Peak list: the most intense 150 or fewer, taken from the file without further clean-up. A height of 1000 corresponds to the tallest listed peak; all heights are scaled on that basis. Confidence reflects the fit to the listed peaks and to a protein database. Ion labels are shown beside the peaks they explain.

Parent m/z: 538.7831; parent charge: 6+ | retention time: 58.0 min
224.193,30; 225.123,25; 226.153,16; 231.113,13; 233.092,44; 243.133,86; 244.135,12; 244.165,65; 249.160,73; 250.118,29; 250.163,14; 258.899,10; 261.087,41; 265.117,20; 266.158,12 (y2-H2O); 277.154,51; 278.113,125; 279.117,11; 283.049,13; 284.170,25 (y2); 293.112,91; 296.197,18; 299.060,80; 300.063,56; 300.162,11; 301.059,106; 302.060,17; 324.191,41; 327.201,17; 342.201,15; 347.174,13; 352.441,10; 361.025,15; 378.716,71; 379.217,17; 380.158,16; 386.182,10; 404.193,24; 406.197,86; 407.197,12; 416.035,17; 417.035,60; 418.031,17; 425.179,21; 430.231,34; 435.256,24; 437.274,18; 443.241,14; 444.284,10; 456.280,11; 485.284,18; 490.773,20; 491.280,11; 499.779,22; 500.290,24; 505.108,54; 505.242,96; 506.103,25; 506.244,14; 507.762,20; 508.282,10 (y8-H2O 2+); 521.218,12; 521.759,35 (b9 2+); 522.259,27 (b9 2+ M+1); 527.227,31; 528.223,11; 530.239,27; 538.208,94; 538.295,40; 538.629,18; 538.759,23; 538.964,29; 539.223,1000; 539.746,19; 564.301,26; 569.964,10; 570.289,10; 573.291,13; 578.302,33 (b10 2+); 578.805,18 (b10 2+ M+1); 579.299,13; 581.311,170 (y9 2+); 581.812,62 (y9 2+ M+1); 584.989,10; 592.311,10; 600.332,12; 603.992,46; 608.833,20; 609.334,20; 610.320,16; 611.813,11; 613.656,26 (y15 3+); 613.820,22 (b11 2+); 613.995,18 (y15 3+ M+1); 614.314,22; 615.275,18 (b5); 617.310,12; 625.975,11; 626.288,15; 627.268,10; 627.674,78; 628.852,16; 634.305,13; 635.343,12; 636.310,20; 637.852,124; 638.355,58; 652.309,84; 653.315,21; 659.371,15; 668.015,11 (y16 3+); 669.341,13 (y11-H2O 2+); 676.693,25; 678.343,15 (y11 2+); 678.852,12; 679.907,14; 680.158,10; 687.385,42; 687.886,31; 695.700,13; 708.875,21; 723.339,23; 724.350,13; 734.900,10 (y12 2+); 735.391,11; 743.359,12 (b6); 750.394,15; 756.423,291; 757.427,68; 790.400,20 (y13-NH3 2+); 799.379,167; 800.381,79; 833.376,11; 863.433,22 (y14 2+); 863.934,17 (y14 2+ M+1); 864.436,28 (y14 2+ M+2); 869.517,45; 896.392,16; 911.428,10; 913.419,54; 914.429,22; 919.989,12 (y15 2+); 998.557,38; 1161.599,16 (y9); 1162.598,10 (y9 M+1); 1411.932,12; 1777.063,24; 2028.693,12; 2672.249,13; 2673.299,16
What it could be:
1. AREEEKGIELAYLEQLHGQHEAWLIHK - 90%
PTMs: none
Chemical formula: C145H223N41O43
Theoretical neutral mass: 3226.6523 Da
Intensity explained: 12%
Cleavages seen: 11 of 26
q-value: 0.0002
Protein's organism: Homo sapiens
Neutral mass: 3226.655 Da

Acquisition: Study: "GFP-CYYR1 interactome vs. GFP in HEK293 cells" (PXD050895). Sample from Homo sapiens. The protease here was trypsin. The peptide ions were fragmented by HCD; the mass spectrometer was Q Exactive HF-X.